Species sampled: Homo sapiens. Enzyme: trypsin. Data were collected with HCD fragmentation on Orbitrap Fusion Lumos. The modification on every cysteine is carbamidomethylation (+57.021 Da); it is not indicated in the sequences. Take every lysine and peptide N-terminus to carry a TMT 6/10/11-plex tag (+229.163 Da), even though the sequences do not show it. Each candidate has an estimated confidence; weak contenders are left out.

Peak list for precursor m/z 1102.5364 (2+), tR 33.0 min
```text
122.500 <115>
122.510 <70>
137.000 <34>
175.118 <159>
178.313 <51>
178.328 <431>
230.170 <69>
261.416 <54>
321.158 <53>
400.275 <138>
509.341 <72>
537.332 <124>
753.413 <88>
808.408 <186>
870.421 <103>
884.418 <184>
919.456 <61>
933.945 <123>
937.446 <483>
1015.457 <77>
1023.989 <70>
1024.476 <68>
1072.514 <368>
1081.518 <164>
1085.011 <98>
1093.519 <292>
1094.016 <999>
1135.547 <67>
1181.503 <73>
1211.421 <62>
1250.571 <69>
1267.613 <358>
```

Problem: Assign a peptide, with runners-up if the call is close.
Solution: GLHSENREDEGWQVYR - almost certain, 99%

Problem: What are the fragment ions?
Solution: 175.118: y1, 230.170: intact tag, 321.158: y2-NH3, 400.275: b2, 509.341: a3, 537.332: b3, 753.413: b5, 808.408: y6, 884.418: b13++, 933.945: b14++, 937.446: y7, 1093.519: p-H2O++, 1094.016: p-NH3++, 1135.547: b8-NH3, 1181.503: y9, 1267.613: b9